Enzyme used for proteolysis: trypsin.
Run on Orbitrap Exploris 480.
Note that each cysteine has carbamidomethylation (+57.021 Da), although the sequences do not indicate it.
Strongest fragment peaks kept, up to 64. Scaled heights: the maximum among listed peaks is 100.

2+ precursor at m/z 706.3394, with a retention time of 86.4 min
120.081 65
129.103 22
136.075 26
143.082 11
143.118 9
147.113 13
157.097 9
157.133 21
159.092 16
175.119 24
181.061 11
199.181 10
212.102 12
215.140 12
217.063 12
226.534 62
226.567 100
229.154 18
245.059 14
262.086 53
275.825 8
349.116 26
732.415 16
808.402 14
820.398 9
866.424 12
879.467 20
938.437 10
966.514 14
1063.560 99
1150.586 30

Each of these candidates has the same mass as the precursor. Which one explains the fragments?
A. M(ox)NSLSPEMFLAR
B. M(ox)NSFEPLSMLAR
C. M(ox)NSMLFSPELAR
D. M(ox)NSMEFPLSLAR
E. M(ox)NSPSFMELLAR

M(ox)NSPSFMELLAR, labeled E.

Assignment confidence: 0.99
Identified fragments:
- y1, 175.119
- y6, 732.415
- y7, 879.467
- y8, 966.514
- y9, 1063.560
- y10, 1150.586
- b2, 262.086
- b3, 349.116
- b2-NH3, 245.059
- imm. F, 120.081